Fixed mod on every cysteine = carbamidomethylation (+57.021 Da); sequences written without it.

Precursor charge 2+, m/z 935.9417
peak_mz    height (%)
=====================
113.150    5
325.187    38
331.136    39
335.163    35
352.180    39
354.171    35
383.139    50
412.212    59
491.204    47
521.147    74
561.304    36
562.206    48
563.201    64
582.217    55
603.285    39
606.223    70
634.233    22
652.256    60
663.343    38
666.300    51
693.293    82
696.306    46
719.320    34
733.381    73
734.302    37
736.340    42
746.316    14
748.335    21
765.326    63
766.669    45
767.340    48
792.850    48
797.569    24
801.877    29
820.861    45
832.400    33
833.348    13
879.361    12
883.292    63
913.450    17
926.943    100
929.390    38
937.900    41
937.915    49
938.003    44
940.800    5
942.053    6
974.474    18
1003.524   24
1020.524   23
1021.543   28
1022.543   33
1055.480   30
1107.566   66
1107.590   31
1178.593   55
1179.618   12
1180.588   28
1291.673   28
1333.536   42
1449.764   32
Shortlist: {"FGCGSAIASSSLATEWVK": "90%"}
Calculated monoisotopic mass: 1869.8931 Da
Precursor mass error: -13.0 ppm
Intensity explained: 24%
Bonds covered: 7 of 17
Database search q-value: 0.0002
Neutral mass: 1869.869 Da
Specificity: one end was not made by the enzyme
What each peak is:
561.304 y4
733.381 y6
1020.524 y9
1107.566 y10
1178.593 y11
1291.673 y12
1449.764 y14
693.293 b7
562.206 b6-H2O
746.316 b8-H2O
833.348 b9-H2O
926.943 precursor-H2O²⁺

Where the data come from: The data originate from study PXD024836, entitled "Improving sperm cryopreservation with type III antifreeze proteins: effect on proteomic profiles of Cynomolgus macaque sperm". Experimental condition: organism: Macaca fascicularis; material: sperm. The peptides result from digestion with trypsin. Spectrometer: timsTOF Pro.